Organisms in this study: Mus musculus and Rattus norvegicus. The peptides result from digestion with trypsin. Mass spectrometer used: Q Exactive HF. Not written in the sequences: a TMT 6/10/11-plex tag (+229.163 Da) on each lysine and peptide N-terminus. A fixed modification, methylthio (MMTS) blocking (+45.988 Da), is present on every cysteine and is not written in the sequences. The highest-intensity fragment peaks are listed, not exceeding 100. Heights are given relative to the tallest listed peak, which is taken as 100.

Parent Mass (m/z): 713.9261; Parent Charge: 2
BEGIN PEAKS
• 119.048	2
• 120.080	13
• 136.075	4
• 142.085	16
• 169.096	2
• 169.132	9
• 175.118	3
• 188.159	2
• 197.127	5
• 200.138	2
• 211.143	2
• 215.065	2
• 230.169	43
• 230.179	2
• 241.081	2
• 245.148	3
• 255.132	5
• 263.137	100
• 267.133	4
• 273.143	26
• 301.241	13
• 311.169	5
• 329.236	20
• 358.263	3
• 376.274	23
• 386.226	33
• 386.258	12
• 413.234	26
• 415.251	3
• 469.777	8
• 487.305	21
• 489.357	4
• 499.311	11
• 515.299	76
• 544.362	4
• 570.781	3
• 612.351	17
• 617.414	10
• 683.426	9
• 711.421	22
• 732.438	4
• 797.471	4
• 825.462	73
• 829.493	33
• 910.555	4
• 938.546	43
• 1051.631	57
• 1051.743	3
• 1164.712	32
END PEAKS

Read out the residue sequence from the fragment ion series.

Since the precursor at m/z 713.9261 has charge 2+, its neutral mass is 1425.838 Da.

Here is the b series, read from the N-terminus and starting from a proton (1.007):
b1 329.236: +328.229 = V with the terminal +229.16
b2 386.258: +57.022 = G
b3 515.299: +129.041 = E
b4 612.351: +97.052 = P
b5 711.421: +99.070 = V
b6 825.462: +114.041 = N
b7 938.546: +113.084 = L/I
b8 1051.631: +113.085 = L/I
b9 1164.712: +113.081 = L/I
End of the b ladder to MH+ - H2O: 244.12 = possibly F + P, or L/I + M (order not shown)

Combined: VGEPVNLLL[244.12]. These steps give only the mass of each gap. Read L as L or I.

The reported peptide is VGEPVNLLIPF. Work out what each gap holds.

244.12: PF, 244.121 by calculation
Whole peptide: calculated 1425.843 Da, measured 1425.838.

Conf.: very strong, 99%
Peak identities: 120.080 (imm. F), 169.132 (int PV-CO), 197.127 (int PV), 211.143 (int IP), 230.169 (tag ion), 263.137 (y2), 301.241 (a1), 311.169 (int PVN), 329.236 (b1), 358.263 (a2), 386.258 (b2), 487.305 (a3), 515.299 (b3), 612.351 (b4), 683.426 (a5), 711.421 (b5), 797.471 (a6), 825.462 (b6), 910.555 (a7), 938.546 (b7), 1051.631 (b8), 1164.712 (b9)